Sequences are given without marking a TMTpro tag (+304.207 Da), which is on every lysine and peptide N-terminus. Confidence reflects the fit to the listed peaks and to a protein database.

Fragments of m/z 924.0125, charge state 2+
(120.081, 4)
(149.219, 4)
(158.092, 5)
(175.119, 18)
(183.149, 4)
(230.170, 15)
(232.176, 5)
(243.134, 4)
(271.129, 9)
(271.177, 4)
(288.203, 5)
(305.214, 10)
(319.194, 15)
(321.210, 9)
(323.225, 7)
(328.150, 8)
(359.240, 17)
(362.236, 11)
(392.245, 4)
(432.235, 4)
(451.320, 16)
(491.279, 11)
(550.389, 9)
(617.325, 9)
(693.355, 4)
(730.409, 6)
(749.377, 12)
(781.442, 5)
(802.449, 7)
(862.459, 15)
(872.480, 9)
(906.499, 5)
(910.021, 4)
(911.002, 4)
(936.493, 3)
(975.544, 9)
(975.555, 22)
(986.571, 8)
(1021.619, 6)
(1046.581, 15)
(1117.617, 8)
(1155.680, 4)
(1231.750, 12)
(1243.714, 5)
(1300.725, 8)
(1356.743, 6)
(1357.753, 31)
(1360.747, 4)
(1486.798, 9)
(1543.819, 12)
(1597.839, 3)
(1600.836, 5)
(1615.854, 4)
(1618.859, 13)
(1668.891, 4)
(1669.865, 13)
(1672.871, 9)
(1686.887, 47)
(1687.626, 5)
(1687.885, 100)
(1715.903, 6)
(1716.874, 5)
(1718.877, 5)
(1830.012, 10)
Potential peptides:
1) GEGGSGLLAAIEEAIR - 0.99
Mods: only the fixed ones
Mass error: -0.9 ppm
Intensity explained: 26%
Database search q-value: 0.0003
Taxon: Mus musculus
Measured neutral mass: 1846.010 Da
Stretches of unproven order: G3-S5
Annotated peaks: 158.09 = y1-NH3+; 175.12 = y1+; 271.18 = y2-NH3+; 288.20 = y2+; 305.21 = intact tag; 359.24 = y3+; 362.24 = b1+; 491.28 = b2+; 617.33 = y5+; 730.41 = y6+; 749.38 = b6+; 862.46 = b7+; 872.48 = y8+; 975.54 = b8+; 1046.58 = b9+; 1117.62 = b10+; 1155.68 = y11+; 1356.74 = y14+

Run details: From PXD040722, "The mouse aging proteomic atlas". Species of origin: Mus musculus. Sample conditions: strain: C57BL/6J; genotype: wild type; mixed in run: ages 6, 15, 24 and 30 months. Enzyme used for proteolysis: trypsin. The measurements were made on Orbitrap Fusion Lumos.